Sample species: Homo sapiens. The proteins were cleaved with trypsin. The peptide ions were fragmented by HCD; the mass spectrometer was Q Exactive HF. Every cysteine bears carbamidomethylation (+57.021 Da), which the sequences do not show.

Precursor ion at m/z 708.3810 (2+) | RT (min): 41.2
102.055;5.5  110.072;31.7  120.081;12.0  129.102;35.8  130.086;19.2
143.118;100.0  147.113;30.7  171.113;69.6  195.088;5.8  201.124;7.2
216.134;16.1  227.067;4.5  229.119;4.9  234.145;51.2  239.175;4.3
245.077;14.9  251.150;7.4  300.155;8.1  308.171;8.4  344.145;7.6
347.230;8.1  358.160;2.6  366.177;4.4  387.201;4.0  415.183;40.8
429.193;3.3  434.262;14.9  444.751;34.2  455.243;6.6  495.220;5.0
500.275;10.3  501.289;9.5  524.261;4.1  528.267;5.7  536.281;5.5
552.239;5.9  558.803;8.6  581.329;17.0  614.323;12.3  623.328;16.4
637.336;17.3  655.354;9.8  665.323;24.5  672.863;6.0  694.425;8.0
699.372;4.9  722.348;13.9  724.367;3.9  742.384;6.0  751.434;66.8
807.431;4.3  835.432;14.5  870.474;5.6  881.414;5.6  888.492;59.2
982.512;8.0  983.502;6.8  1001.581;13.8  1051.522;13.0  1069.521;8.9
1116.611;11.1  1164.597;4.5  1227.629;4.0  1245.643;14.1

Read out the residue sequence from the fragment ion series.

Precursor at m/z 708.3810 and 2+, hence neutral mass 1414.747 Da.

The y ions, taken from the C-terminus, build up from water plus a proton (19.018):
y1 147.113: +128.095 = K
y2 234.145: +87.032 = S
y3 347.230: +113.085 = L/I
y4 434.262: +87.032 = S
y5 581.329: +147.067 = F
y7 751.434: +170.105 = maybe A + V, or G + L/I; order not shown
y8 888.492: +137.058 = H
y9 1001.581: +113.089 = L/I
y10 1116.611: +115.030 = D
y11 1245.643: +129.032 = E
MH+ exceeds the last y ion by 170.11, corresponding to maybe A + V, or G + L/I; order not shown

The b ions, taken from the N-terminus, build up from a proton (1.007):
b2 171.113: +170.106 = maybe A + V, or G + L/I; order not shown
b3 300.155: +129.042 = E
b4 415.183: +115.028 = D
b5 528.267: +113.084 = L/I
b6 665.323: +137.056 = H
b7 722.348: +57.025 = G
b8 835.432: +113.084 = L/I
b9 982.512: +147.080 = F

That gives {170.106}EDLHGLFSLSK; these steps do not settle the rest. L stands for leucine or isoleucine, which have the same mass.

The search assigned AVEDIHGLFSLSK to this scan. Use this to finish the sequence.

AV weighs 170.106, for the gap of 170.106.
Calculated mass 1414.746 Da; observed 1414.747 Da.

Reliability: 99%
Fragment annotation:
- 147.113: y(1) +K
- 234.145: y(2) +S
- 347.230: y(3) +L
- 434.262: y(4) +S
- 581.329: y(5) +F
- 751.434: y(7) +GL
- 888.492: y(8) +H
- 444.751: y(8)(2+)
- 1001.581: y(9) +I
- 501.289: y(9)(2+)
- 1116.611: y(10) +D
- 558.803: y(10)(2+)
- 1245.643: y(11) +E
- 623.328: y(11)(2+)
- 672.863: y(12)(2+) +V
- 171.113: b(2) +AV
- 300.155: b(3) +E
- 415.183: b(4) +D
- 528.267: b(5) +I
- 665.323: b(6) +H
- 722.348: b(7) +G
- 835.432: b(8) +L
- 982.512: b(9) +F
- 1069.521: b(10) +S
- 129.102: y(1)-H2O
- 130.086: y(1)-NH3
- 216.134: y(2)-H2O
- 870.474: y(8)-H2O
- 1227.629: y(11)-H2O
- 614.323: y(11)-H2O(2+)
- 1051.522: b(10)-H2O
- 1164.597: b(11)-H2O
- 143.118: a(2)
- 500.275: a(5)
- 807.431: a(8)
- 699.372: p-H2O(2+)
- 195.088: HG internal
- 201.124: SL internal
- 227.067: ED-H2O internal
- 229.119: VE internal
- 245.077: ED internal
- 251.150: IH internal
- 308.171: IHG internal
- 344.145: VED internal
- 358.160: EDI internal
- 366.177: DIH internal
- 455.243: HGLF internal
- 495.220: EDIH internal
- 102.055: imm. E
- 110.072: imm. H
- 120.081: imm. F